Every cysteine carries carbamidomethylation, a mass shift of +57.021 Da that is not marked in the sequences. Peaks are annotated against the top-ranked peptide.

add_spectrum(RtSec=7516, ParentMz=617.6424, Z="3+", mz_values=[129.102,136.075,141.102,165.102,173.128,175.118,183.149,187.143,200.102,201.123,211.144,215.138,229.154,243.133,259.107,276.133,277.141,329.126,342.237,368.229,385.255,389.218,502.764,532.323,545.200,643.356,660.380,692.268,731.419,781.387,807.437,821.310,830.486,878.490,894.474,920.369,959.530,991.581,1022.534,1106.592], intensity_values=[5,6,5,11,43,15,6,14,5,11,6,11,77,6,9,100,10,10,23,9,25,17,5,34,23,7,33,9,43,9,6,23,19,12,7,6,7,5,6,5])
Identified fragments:
y1	175.118
y3	385.255
y4	532.323
y5	660.380
y6	731.419
y7	830.486
y8	959.530
y9	1106.592
b2	201.123
y3-NH3	368.229
y5-NH3	643.356
a2	173.128
int PAC	329.126
int PACTD	545.200
int PACTDF	692.268
Peptide: SIPACTDFEVAQFPLR
Confidence: confident
Mods: only the fixed ones | Monoisotopic mass: 1849.9033 Da | Error: +1.1 ppm | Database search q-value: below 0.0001 | Observed mass: 1849.905 Da | Stretches of unproven order: S1-I2, P3-D7, P14-L15

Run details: Origin (species): Mus musculus. Sample conditions: material: whole brain; genotype: wild type (Grb2 fl/fl control). Protein digestion was performed with trypsin. The mass spectrometer used was Q Exactive Plus, with HCD as the fragmentation method.